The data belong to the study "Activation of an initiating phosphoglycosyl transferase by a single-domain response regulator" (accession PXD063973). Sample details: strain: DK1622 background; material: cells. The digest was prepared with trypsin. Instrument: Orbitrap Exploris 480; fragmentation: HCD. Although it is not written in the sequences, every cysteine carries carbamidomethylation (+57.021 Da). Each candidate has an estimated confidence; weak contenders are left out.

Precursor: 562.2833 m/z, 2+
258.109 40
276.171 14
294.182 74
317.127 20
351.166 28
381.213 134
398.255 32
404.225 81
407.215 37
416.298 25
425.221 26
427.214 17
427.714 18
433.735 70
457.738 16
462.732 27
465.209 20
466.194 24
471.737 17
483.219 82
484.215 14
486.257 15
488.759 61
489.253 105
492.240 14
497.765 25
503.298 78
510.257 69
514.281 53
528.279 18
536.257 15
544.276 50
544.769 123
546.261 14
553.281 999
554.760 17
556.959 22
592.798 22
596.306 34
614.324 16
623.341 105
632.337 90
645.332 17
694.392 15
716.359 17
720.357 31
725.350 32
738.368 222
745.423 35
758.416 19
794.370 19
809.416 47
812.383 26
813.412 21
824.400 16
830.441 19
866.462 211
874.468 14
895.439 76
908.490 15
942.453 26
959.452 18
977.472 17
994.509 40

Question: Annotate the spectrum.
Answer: {"294.18": "y2 +FK", "381.21": "y3 +S", "510.26": "y4 +E", "623.34": "y5 +L", "738.37": "y6 +D", "866.46": "y7 +K", "433.74": "y7^2", "497.77": "y8^2 +Q", "258.11": "b2 +EQ", "276.17": "y2-18", "720.36": "y6-18", "425.22": "y7-17^2", "488.76": "y8-18^2", "489.25": "y8-17^2", "483.22": "b4-18", "596.31": "b5-18", "725.35": "b6-18", "812.38": "b7-18", "959.45": "b8-18", "553.28": "precursor-18^2", "486.26": "int KDLE"}

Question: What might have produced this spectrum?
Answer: EQKDLESFK (0.99)

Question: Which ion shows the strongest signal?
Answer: Identity of m/z 553.281: precursor-18^2 - the whole peptide after loss of water.

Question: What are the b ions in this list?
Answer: b2.

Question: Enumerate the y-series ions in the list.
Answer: y2, y3, y4, y5, y6, y7 and y8.

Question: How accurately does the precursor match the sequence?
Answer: Computed m/z 562.2851, giving -3.3 ppm error.